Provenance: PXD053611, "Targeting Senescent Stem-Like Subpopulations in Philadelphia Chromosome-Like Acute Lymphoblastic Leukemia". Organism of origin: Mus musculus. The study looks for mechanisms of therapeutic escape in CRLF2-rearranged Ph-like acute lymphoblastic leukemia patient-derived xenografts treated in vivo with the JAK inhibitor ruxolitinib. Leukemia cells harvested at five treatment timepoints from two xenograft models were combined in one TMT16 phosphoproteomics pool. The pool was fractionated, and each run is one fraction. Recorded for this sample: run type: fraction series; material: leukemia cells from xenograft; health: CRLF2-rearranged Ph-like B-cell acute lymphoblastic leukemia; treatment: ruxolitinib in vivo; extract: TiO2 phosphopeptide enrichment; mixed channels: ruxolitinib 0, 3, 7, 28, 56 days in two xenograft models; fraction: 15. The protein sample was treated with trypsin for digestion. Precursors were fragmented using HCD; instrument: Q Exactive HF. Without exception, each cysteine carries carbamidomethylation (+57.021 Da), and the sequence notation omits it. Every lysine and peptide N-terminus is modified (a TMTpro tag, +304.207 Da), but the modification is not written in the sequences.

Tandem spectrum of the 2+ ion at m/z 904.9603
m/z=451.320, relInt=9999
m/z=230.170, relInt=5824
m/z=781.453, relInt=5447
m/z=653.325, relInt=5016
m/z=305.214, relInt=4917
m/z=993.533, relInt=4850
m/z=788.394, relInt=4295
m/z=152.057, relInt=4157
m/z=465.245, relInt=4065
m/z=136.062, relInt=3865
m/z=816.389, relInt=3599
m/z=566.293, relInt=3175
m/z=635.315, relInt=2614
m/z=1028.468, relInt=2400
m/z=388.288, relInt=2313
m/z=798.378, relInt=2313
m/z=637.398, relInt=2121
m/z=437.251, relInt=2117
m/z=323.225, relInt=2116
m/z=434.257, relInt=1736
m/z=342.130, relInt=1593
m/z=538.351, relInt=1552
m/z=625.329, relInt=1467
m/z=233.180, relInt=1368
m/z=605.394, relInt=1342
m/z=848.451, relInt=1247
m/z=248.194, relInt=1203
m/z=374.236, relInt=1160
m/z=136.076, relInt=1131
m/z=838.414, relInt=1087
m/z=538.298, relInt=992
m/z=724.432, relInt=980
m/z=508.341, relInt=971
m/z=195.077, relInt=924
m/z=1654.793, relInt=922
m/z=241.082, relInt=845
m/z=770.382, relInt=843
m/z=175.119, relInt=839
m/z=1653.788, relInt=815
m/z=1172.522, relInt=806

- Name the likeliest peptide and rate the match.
  * CTSYPDGSWK, confident

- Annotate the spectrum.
  m/z 136.076: immonium Y
m/z 305.214: tag ion
m/z 437.251: a1
m/z 451.320: y1
m/z 465.245: b1
m/z 538.298: a2
m/z 566.293: b2
m/z 625.329: a3
m/z 635.315: b3-H2O
m/z 637.398: y2
m/z 653.325: b3
m/z 724.432: y3
m/z 781.453: y4
m/z 788.394: a4
m/z 798.378: b4-H2O
m/z 816.389: b4
m/z 993.533: y6
m/z 1028.468: b6
m/z 1172.522: b8

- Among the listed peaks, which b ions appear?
  b1, b2, b3, b4, b6 and b8.

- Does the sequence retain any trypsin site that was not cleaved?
  No site was missed.

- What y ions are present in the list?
  y1, y2, y3, y4 and y6.

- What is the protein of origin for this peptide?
  Thrombospondin-1 (Thbs1, P35441), residues 562 to 571.